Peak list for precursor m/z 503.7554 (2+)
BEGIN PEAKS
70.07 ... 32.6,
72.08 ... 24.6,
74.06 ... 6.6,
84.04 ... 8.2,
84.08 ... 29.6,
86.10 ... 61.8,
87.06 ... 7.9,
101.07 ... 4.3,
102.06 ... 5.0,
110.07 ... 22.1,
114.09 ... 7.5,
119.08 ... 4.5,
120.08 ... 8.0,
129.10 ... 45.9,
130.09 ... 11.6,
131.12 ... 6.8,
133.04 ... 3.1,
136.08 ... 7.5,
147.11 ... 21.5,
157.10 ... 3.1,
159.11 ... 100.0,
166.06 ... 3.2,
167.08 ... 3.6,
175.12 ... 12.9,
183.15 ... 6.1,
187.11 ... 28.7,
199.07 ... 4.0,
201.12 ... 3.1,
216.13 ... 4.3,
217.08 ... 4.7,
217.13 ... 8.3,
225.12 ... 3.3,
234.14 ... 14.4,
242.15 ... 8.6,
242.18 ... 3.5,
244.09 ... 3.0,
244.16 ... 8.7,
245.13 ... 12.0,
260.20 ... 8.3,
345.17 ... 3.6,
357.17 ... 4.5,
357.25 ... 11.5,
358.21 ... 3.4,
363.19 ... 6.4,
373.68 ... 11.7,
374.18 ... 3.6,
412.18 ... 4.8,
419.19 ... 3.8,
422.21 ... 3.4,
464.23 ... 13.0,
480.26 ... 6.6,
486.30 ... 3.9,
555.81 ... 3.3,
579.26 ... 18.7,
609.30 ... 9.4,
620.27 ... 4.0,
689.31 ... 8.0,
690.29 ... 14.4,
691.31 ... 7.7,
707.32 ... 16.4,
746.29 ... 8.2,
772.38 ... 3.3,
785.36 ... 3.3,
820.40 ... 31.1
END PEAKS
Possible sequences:
1) SVLQDTESK, probability 99%
Mods: none
Monoisotopic mass: 1005.4979 Da
Precursor mass error: -1.6 ppm
Neutral mass: 1005.496 Da
Residues whose order the peaks leave open: S1-V2
Assignments: 147.11 -> y1, 234.14 -> y2, 363.19 -> y3, 464.23 -> y4, 579.26 -> y5, 707.32 -> y6, 820.40 -> y7, 187.11 -> b2, 129.10 -> y1-H2O, 130.09 -> y1-NH3, 216.13 -> y2-H2O, 345.17 -> y3-H2O, 689.31 -> y6-H2O, 690.29 -> y6-NH3, 159.11 -> a2, 199.07 -> internal DT-H2O, 217.08 -> internal DT, 242.15 -> internal LQ, 244.09 -> internal QD, 357.17 -> internal LQD, 72.08 -> imm. V, 74.06 -> imm. T, 84.04 -> imm. E-H2O, 84.08 -> imm. K-NH3, 86.10 -> imm. L/I, 101.07 -> imm. Q, 102.06 -> imm. E

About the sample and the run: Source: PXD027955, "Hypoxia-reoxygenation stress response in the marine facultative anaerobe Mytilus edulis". Species of origin: Mytilus edulis. Sample conditions: material: digestive gland mitochondria; extract: phosphoprotein enrichment; treatment: hypoxia-reoxygenation (10 min anoxia, 15 min reoxygenation). Digestion protease: trypsin. The mass spectrometer used for acquisition was Q Exactive.